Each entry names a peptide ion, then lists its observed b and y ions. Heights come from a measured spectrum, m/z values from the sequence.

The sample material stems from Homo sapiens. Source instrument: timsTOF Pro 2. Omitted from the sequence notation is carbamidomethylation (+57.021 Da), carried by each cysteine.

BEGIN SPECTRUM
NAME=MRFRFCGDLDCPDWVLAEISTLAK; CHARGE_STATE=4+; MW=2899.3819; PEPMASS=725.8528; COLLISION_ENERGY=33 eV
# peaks
#1 pic 945.562 / 1.000 <y9>
#2 pic 832.477 / 0.484 <y8>
#3 pic 835.847 / 0.465 <b13 2+>
#4 pic 729.807 / 0.436 <b11 2+>
#5 pic 449.712 / 0.397 <b6 2+>
#6 pic 978.421 / 0.394 <b15 2+>
#7 pic 928.887 / 0.381 <b14 2+>
#8 pic 649.792 / 0.372 <b10 2+>
#9 pic 296.163 / 0.369 <b4 2+>
#10 pic 473.284 / 0.330 <y9 2+>
#11 pic 432.282 / 0.304 <y4>
#12 pic 591.318 / 0.295 <b4>
#13 pic 761.440 / 0.292 <y7>
#14 pic 519.314 / 0.272 <y5>
#15 pic 535.737 / 0.266 <b8 2+>
#16 pic 632.398 / 0.263 <y6>
#17 pic 1230.709 / 0.228 <y11>
#18 pic 898.417 / 0.218 <b6>
#19 pic 1135.003 / 0.189 <b18 2+>
#20 pic 859.427 / 0.170 <y15 2+>
#21 pic 1191.545 / 0.170 <b19 2+>
#22 pic 1044.630 / 0.154 <y10>
END SPECTRUM

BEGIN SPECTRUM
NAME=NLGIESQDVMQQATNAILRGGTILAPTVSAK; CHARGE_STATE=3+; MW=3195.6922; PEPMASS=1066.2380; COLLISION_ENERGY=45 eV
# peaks
#1 pic 228.134 / 1.000 <b2>
#2 pic 673.388 / 0.926 <y7>
#3 pic 748.962 / 0.897 <y15 2+>
#4 pic 841.502 / 0.897 <y17 2+>
#5 pic 602.351 / 0.779 <y6>
#6 pic 991.573 / 0.772 <y20 2+>
#7 pic 1228.171 / 0.625 <y24 2+>
#8 pic 927.544 / 0.574 <y19 2+>
#9 pic 1055.603 / 0.537 <y21 2+>
#10 pic 742.373 / 0.529 <b7>
#11 pic 1335.716 / 0.500 <y26 2+>
#12 pic 1170.657 / 0.478 <y23 2+>
#13 pic 857.400 / 0.360 <b8>
#14 pic 1400.237 / 0.360 <y27 2+>
#15 pic 1114.647 / 0.331 <y12>
#16 pic 899.556 / 0.235 <y9>
END SPECTRUM

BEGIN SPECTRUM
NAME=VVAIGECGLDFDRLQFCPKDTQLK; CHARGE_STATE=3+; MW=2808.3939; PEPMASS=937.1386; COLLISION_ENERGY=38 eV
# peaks
#1 pic 910.954 / 1.000 <b16 2+>
#2 pic 383.265 / 0.939 <b4>
#3 pic 270.181 / 0.713 <b3>
#4 pic 1214.075 / 0.646 <y20 2+>
#5 pic 1103.543 / 0.640 <b19 2+>
#6 pic 569.329 / 0.616 <b6>
#7 pic 1306.136 / 0.610 <y22 2+>
#8 pic 1270.617 / 0.598 <y21 2+>
#9 pic 1161.561 / 0.537 <b11>
#10 pic 1121.043 / 0.433 <y18 2+>
#11 pic 489.303 / 0.408 <y4>
#12 pic 1012.517 / 0.348 <y16 2+>
#13 pic 786.381 / 0.128 <b8>
END SPECTRUM

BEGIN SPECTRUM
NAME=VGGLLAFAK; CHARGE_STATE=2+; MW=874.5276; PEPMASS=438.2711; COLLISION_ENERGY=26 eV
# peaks
#1 pic 776.466 / 1.000 <y8>
#2 pic 436.255 / 0.876 <y4>
#3 pic 719.445 / 0.752 <y7>
#4 pic 365.218 / 0.734 <y3>
#5 pic 549.340 / 0.593 <y5>
#6 pic 511.324 / 0.478 <b6>
END SPECTRUM